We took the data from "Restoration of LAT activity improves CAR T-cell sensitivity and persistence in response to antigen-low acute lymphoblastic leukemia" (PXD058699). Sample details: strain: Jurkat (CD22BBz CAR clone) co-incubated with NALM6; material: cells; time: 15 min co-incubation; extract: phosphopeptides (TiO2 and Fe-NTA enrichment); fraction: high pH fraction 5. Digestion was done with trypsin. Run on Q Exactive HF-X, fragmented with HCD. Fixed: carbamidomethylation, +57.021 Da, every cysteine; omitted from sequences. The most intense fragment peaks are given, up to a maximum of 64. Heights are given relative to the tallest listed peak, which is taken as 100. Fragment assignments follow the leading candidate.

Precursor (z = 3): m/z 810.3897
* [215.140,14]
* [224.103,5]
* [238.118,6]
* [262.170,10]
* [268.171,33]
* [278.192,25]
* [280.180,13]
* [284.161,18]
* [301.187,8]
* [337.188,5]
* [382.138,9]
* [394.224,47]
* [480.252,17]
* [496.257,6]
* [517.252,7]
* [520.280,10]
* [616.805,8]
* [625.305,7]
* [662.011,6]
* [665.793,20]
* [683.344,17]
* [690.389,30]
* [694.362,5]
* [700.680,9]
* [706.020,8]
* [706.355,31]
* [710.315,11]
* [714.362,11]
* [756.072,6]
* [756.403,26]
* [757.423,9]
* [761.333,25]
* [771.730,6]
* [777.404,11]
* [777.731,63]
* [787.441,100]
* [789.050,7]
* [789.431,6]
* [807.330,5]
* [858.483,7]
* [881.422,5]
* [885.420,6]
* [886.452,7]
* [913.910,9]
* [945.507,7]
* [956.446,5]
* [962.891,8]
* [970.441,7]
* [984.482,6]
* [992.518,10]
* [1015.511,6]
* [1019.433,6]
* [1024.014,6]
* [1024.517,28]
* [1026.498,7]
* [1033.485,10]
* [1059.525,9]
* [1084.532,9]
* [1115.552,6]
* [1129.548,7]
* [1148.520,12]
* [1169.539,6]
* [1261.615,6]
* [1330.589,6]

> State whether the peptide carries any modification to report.
Yes, as follows: phosphorylation on S3, a SILAC label on K6, oxidation on M14, a SILAC label on K16 and a SILAC label on K21.

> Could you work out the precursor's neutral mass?
2428.147 Da, the result of (m/z minus 1.00728) times 3.

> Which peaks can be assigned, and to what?
215.140 [b2], 262.170 [y2-H2O], 280.180 [y2], 284.161 [b3-H3PO4], 382.138 [b3], 496.257 [y4], 517.252 [y8 2+], 625.305 [y5], 683.344 [y18 3+], 757.423 [y6], 777.731 [p-H3PO4 3+], 881.422 [y15 2+], 886.452 [y7], 992.518 [y18-CH4SO 2+], 1015.511 [y18-H2O 2+], 1024.517 [y18 2+], 1026.498 [b19-H3PO4 2+], 1033.485 [y8], 1084.532 [y9-CH4SO], 1115.552 [y20-H3PO4 2+], 1148.520 [y9], 1261.615 [y10]

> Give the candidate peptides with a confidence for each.
* TLS(+79.97)PGK(+4.03)ENVSALDM(+15.99)EK(+4.03)ESEEK(+4.03) (firm, 98%)